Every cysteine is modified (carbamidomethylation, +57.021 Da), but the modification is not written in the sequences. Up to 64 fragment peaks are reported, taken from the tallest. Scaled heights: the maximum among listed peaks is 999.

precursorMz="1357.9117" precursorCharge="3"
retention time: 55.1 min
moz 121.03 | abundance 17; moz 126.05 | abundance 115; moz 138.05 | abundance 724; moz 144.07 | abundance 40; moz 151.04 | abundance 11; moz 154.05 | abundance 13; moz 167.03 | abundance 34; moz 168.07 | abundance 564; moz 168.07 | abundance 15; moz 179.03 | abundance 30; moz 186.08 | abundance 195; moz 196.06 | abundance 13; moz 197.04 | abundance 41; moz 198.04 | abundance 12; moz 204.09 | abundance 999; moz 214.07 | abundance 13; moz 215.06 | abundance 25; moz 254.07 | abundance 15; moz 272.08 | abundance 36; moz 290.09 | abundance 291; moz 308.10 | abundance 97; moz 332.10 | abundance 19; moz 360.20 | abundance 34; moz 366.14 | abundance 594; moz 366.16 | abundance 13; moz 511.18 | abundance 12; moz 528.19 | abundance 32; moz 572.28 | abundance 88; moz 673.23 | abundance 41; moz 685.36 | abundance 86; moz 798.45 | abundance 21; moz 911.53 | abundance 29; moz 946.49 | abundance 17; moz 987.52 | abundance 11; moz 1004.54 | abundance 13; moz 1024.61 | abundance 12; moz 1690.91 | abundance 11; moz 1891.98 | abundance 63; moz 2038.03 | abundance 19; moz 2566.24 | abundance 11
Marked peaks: 360.20 = y3+ +QGR | 572.28 = y5+ +PD | 685.36 = y6+ +L | 798.45 = y7+ +I | 911.53 = y8+ +L | 1024.61 = y9+ +L | 1004.54 = b10+ | 987.52 = b10-NH3+ | 138.05 = HexNAc fragment | 144.07 = HexNAc fragment | 168.07 = HexNAc-2H2O | 186.08 = HexNAc-H2O | 204.09 = HexNAc | 290.09 = NeuGc-H2O | 308.10 = NeuGc | 366.14 = HexHexNAc | 528.19 = Hex2HexNAc | 946.49 = Y1++ | 1891.98 = Y1+ | 2038.03 = Y1+Fuc+
Candidate: YTGN[+2382.8202]ASALLILPDQGR [probable]
Modifications: an N-glycan of composition HexNAc4Hex5Fuc1NeuGc2 on N4
Formula: C164H267N27O91
Theoretical neutral mass: 4070.7095 Da
Error: +0.9 ppm
Backbone bonds with an ion: 6 of 15
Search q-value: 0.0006
Taxon: Mus musculus

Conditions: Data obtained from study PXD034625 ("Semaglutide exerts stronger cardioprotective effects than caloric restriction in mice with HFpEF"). The sample was sourced from Mus musculus. Proteins from plasma digested with trypsin, peptides fractionated offline (Dionex Ultimate 3000), separated by Easy-nLC 1200 and measured on Orbitrap Exploris 480 or Q Exactive HF; DDA library runs, DIA for samples. Recorded for this sample: material: blood plasma. Digestion of the proteins employed trypsin. Which fragmentation method? HCD.